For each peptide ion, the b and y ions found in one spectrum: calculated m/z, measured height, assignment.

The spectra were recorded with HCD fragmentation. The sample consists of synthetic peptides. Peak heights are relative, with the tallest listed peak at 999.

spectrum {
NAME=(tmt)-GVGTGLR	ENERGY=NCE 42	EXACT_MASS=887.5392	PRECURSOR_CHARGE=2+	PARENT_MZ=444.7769
175.119	999 [y1]
287.192	100 [b1]
288.203	30 [y2]
345.224	30 [y3]
386.260	140 [b2]
443.282	150 [b3]
446.272	20 [y4]
503.294	70 [y5]
544.329	140 [b4]
601.351	420 [b5]
602.362	140 [y6]
}

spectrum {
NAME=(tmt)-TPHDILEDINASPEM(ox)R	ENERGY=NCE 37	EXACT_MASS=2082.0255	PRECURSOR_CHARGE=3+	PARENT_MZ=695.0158
175.119	40 [y1]
283.168	150 [b3^2]
322.154	20 [y2]
331.218	70 [b1]
340.682	999 [b4^2]
397.224	260 [b5^2]
453.766	60 [b6^2]
467.227	30 [y8^2]
518.287	50 [b7^2]
548.250	40 [y4]
565.330	40 [b3]
575.801	210 [b8^2]
635.282	40 [y5]
680.357	150 [b4]
706.319	30 [y6]
793.441	40 [b5]
820.362	50 [y7]
906.525	10 [b6]
933.446	20 [y8]
1048.473	10 [y9]
1150.594	20 [b8]
1177.515	10 [y10]
}

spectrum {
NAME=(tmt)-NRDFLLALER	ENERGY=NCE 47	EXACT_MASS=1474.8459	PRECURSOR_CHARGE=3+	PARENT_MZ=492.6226
175.119	999 [y1]
250.661	130 [b2^2]
304.162	120 [y2]
308.174	749 [b3^2]
344.213	160 [b1]
381.708	230 [b4^2]
417.246	170 [y3]
438.250	340 [b5^2]
488.283	420 [y4]
494.793	330 [b6^2]
500.314	20 [b2]
530.311	120 [b7^2]
586.853	10 [b8^2]
601.367	330 [y5]
615.341	50 [b3]
714.451	100 [y6]
762.410	50 [b4]
861.519	80 [y7]
875.494	90 [b5]
976.546	30 [y8]
988.578	40 [b6]
1059.615	20 [b7]
}

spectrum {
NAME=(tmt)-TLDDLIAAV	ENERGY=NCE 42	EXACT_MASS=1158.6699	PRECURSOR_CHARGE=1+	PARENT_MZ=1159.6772
331.218	240 [b1]
444.302	80 [b2]
559.329	250 [b3]
674.356	999 [b4]
787.440	130 [b5]
900.524	30 [b6]
}

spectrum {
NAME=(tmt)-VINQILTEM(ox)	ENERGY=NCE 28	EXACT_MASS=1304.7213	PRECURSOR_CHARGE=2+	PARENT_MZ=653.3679
166.053	859 [y1]
295.096	370 [y2]
396.144	300 [y3]
509.228	60 [y4]
797.508	999 [b5]
910.592	699 [b6]
1011.640	609 [b7]
1140.683	350 [b8]
}

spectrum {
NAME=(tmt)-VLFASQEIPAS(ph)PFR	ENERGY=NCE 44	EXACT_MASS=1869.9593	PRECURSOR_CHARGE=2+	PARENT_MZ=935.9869
175.119	609 [y1]
329.239	999 [b1]
419.240	519 [y3]
442.323	709 [b2]
589.391	420 [b3]
660.428	270 [b4]
747.460	140 [b5]
875.519	150 [b6]
1004.561	220 [b7]
}

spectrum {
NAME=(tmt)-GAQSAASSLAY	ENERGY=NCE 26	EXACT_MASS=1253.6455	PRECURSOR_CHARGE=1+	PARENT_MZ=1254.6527
358.229	40 [b2]
486.287	100 [b3]
573.319	130 [b4]
644.357	230 [b5]
715.394	340 [b6]
802.426	310 [b7]
889.458	380 [b8]
1002.542	689 [b9]
1073.579	999 [b10]
}

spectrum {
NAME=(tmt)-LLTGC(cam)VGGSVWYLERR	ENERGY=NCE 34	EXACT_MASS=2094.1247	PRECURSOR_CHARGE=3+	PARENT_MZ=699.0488
166.114	999 [y2^2]
175.119	480 [y1]
230.635	10 [y3^2]
287.177	30 [y4^2]
331.220	220 [y2]
343.254	300 [b1]
368.709	60 [y5^2]
456.338	170 [b2]
460.263	40 [y3]
461.748	120 [y6^2]
511.283	60 [y7^2]
554.799	40 [y8^2]
557.386	110 [b3]
573.347	50 [y4]
583.309	40 [y9^2]
611.820	70 [y10^2]
614.407	120 [b4]
661.354	40 [y11^2]
736.410	60 [y5]
741.370	20 [y12^2]
769.880	80 [y13^2]
774.438	240 [b5]
820.404	140 [y14^2]
873.507	80 [b6]
876.946	200 [y15^2]
922.489	50 [y6]
930.528	30 [b7]
961.014	130 [b15^2]
987.549	30 [b8]
1074.582	80 [b9]
1165.611	10 [y9]
1173.650	70 [b10]
1222.633	10 [y10]
}

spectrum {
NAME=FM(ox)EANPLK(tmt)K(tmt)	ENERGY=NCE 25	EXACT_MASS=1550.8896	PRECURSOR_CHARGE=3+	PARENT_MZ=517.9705
295.111	190 [b2]
367.270	60 [y2^2]
376.276	80 [y1]
423.812	40 [y3^2]
424.154	110 [b3]
472.339	869 [y4^2]
495.191	80 [b4]
529.360	490 [y5^2]
564.879	390 [y6^2]
588.818	20 [b8^2]
609.234	80 [b5]
629.400	999 [y7^2]
702.918	50 [y8^2]
}

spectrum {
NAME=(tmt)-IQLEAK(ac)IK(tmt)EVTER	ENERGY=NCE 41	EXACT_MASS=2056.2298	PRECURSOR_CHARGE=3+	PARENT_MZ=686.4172
175.119	999 [y1]
343.254	749 [b1]
405.209	160 [y3]
471.313	779 [b2]
504.278	300 [y4]
552.335	110 [y7^2]
584.397	370 [b3]
633.320	140 [y5]
672.906	410 [y9^2]
712.966	220 [b8^2]
713.440	609 [b4]
737.427	160 [y10^2]
777.487	500 [b9^2]
784.477	240 [b5]
827.021	130 [b10^2]
857.999	320 [y12^2]
942.066	310 [b12^2]
954.582	460 [b6]
990.578	130 [y6]
1067.666	170 [b7]
1103.662	160 [y7]
1273.768	150 [y8]
1473.847	140 [y10]
}

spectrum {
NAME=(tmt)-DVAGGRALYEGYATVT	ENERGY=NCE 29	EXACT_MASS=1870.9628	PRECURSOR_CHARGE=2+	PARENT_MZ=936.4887
120.066	20 [y1]
219.134	110 [y2]
320.182	30 [y3]
345.197	380 [b1]
391.219	10 [y4]
444.266	150 [b2]
485.288	40 [b8^2]
515.303	90 [b3]
566.819	70 [b9^2]
572.324	30 [b4]
629.346	10 [b5]
631.341	370 [b10^2]
659.851	110 [b11^2]
741.383	350 [b12^2]
776.901	559 [b13^2]
785.447	20 [b6]
827.425	999 [b14^2]
876.960	529 [b15^2]
969.568	20 [b8]
1132.631	20 [b9]
1261.674	30 [b10]
1318.695	20 [b11]
1357.675	20 [y13]
1428.712	30 [y14]
1481.759	20 [b12]
1527.780	30 [y15]
1552.796	20 [b13]
}